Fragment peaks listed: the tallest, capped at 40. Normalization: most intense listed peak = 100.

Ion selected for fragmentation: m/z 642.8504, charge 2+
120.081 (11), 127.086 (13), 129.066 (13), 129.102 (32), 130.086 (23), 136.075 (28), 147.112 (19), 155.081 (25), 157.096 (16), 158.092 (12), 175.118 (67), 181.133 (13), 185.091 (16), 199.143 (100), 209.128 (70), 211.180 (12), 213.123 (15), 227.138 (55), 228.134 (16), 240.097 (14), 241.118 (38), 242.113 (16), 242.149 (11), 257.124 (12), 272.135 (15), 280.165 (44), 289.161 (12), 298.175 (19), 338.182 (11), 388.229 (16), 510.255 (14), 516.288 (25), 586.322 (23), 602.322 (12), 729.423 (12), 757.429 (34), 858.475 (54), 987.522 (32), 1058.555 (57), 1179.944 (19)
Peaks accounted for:
175.118  y1 +R
289.161  y2 +N
388.229  y3 +V
516.288  y4 +Q
757.429  y6 +LQ
858.475  y7 +T
987.522  y8 +E
1058.555  y9 +A
227.138  b2 +[Delta:H(2)C(2)]-LS
298.175  b3 +A
158.092  y1-NH3
272.135  y2-NH3
209.128  b2-H2O
280.165  b3-H2O
510.255  b5-H2O
199.143  a2
228.134  int. QV
242.149  int. LQ
257.124  int. QQ
Interpretation: [Delta:H(2)C(2)]-LSAETLQQVNR
Certainty: probable
PTMs: an acetaldehyde adduct on the N-terminus
Calculated mass: 1283.6834 Da
Precursor error: +2.2 ppm
Source protein: Pseudouridylate synthase 1 homolog (PUS1, Q9Y606)
Organism: Homo sapiens

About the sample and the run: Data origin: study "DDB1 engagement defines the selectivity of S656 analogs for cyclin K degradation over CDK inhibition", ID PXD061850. The sample derives from Homo sapiens. OCI-AML5 cells treated with DMSO or 8 µM S656 for 5 h, lysed in Triton X-100 buffer, trypsin digested; Q Exactive HF with FAIMS stepping six compensation voltages, m/z 540-661 window; PEAKS X Pro and DEP analysis. Sample details: strain: OCI-AML5; material: cells. Peptides were produced with trypsin as the protease. MS2 spectra: HCD, acquired on Q Exactive HF.